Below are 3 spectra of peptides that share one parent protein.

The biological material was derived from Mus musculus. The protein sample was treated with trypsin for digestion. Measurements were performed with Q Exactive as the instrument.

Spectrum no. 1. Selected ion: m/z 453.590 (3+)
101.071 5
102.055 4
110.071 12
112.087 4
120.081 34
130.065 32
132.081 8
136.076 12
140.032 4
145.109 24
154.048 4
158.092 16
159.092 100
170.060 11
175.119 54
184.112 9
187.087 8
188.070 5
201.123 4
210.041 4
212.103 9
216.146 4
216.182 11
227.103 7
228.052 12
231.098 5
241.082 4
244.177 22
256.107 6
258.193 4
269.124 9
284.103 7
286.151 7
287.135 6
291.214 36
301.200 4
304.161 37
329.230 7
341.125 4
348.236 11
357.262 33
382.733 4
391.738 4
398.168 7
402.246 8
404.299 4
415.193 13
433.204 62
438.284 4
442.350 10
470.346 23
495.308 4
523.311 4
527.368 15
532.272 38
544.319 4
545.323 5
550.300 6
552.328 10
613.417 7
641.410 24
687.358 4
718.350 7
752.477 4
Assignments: 159.092 [imm W]; 433.204 [y3]; 175.119 [y1]; 532.272 [y4]; 304.161 [y2]; 357.262 [b2]; 641.410 [b5]; 145.109 [whole tag]; 470.346 [b3]; 244.177 [b1]; 158.092 [y1-NH3]; 527.368 [b4]; 415.193 [y3-H2O]; 216.182 [a1]; 442.350 [a3]; 718.350 [y5]; 613.417 [a5]; 286.151 [y2-H2O]; 287.135 [y2-NH3]; 102.055 [imm E]; 112.087 [imm R-NH3]
Sequences that fit:
1. [iTRAQ4plex]-VLLGNWVEER (firm)

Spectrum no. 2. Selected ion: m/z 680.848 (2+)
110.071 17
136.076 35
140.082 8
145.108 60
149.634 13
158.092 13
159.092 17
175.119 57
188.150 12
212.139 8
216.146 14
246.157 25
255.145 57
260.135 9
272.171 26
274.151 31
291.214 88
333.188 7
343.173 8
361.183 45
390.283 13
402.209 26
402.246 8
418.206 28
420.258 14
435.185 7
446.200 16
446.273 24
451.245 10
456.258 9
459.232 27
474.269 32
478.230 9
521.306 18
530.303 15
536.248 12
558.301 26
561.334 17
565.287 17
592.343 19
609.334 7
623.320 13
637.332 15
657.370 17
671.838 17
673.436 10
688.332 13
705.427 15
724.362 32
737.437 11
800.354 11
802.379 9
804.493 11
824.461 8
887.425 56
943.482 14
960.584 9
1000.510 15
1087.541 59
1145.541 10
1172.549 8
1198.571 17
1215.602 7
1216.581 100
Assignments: 145.108 [whole tag]; 1087.541 [y9]; 175.119 [y1]; 255.145 [y2-NH3]; 887.425 [y7]; 361.183 [b2]; 136.076 [imm Y]; 724.362 [y6]; 474.269 [b3]; 274.151 [b1]; 418.206 [y3-NH3]; 272.171 [y2]; 246.157 [a1]; 446.273 [a3]; 671.838 [precursor-H2O 2+]; 637.332 [b4]; 1000.510 [y8]; 158.092 [y1-NH3]; 623.320 [y5]; 456.258 [b3-H2O]; 343.173 [b2-H2O]; 333.188 [a2]; 609.334 [a4]
Sequences that fit:
1. [iTRAQ4plex]-ESIYTTSYPR (firm)

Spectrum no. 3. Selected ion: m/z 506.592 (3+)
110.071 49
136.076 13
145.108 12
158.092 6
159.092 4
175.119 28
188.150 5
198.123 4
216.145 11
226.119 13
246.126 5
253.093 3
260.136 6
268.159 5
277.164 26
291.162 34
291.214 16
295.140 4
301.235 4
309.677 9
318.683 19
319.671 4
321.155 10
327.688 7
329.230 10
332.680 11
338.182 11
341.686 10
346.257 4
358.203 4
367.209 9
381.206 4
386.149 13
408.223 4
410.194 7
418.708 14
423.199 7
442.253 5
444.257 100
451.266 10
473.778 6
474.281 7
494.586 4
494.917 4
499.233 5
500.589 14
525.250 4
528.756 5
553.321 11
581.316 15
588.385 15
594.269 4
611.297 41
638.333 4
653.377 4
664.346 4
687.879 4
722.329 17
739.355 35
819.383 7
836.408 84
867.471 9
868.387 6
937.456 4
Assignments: 444.257 [b3]; 836.408 [y6]; 110.071 [imm H]; 611.297 [y4]; 739.355 [y5]; 291.162 [b4 2+]; 175.119 [y1]; 722.329 [y5-NH3]; 581.316 [b4]; 500.589 [precursor-H2O 3+]; 418.708 [y6 2+]; 226.119 [internal PQ]; 136.076 [imm Y]; 386.149 [internal PQC[Carbamidomethyl]]; 145.108 [whole tag]; 338.182 [y2]; 553.321 [a4]; 216.145 [b1]; 332.680 [b5-H2O 2+]; 329.230 [b2]; 321.155 [y2-NH3]; 341.686 [b5 2+]; 451.266 [y3]; 410.194 [y6-NH3 2+]; 819.383 [y6-NH3]; 158.092 [y1-NH3]; 499.233 [internal PQC[Carbamidomethyl]I]; 188.150 [a1]; 528.756 [y8-H2O 2+]; 198.123 [internal PQ-CO]; 525.250 [b8-H2O 2+]; 937.456 [y7]; 594.269 [y4-NH3]; 381.206 [b6-H2O 2+]; 301.235 [a2]; 253.093 [internal DH]
Sequences that fit:
1. [iTRAQ4plex]-AIDHTPQC[Carbamidomethyl]IYR (firm)

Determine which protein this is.
Cilia- and flagella-associated protein 107 (Cfap107, Q4KKZ1).

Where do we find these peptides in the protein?
VLLGNWVEER (28-37), AIDHTPQCIYR (43-53), ESIYTTSYPR (161-170).

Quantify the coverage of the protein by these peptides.
31 of the 196 residues, or 16%.